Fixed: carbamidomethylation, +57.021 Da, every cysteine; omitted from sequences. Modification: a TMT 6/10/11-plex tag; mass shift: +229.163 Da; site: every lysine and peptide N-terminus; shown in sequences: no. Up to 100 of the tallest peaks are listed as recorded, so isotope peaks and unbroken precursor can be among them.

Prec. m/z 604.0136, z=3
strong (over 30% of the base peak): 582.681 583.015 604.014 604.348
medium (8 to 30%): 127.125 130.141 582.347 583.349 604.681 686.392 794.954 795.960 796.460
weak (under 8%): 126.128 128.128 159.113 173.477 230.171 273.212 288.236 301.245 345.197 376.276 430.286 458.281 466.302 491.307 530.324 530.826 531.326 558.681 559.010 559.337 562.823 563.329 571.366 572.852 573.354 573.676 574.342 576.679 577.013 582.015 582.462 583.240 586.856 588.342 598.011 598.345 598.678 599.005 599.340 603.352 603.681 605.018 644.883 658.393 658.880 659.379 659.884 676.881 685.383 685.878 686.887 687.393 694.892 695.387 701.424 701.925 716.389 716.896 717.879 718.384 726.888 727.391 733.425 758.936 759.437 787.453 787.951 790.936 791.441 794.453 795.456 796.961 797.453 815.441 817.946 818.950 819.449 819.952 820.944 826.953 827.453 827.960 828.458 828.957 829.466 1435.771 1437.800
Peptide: DLLDEKM[Oxidation]DK - 90%
Chemical formula: C70[13C]12H139N14[15N]3O25S | Calculated mass: 1809.0162 Da | Mass error: +1.5 ppm | Cleavages seen: 8 of 8 | Organism: Chlamydomonas reinhardtii | Stretches of unproven order: none
Peaks accounted for: 126.128: reporter, 127.125: reporter, 128.128: reporter, 130.141: reporter, 230.171: tag ion, 345.197: b1+, 376.276: y1+, 430.286: a2+, 458.281: b2+, 491.307: y2+, 530.826: y5-CH4SO++, 531.326: y5-CH4SO++ iso1, 562.823: y5++, 563.329: y5++ iso1, 571.366: b3+, 574.342: y3-CH4SO+, 582.681: parent-CH4SO+++, 583.015: parent-CH4SO+++ iso1, 583.349: parent-CH4SO+++ iso2, 586.856: b6++, 598.011: parent-H2O+++, 598.345: parent-H2O+++ iso1, 598.678: parent-H2O+++ iso2, 604.014: parent+++, 604.348: parent+++ iso1, 604.681: parent+++ iso2, 605.018: parent+++ iso3, 644.883: y7-CH4SO++, 658.393: a4+, 676.881: y7++, 686.392: b4+, 687.393: b4+ iso1, 701.424: y8-CH4SO++, 701.925: y8-CH4SO++ iso1, 717.879: b8++, 718.384: b8++ iso1, 733.425: y8++, 815.441: b5+

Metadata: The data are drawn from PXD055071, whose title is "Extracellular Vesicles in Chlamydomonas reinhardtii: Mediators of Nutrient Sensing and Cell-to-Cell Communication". The sample originates from Chlamydomonas reinhardtii. Sample conditions: material: extracellular vesicles from culture medium. Protease for the digest: trypsin. MS/MS on Orbitrap Fusion, fragmentation by HCD.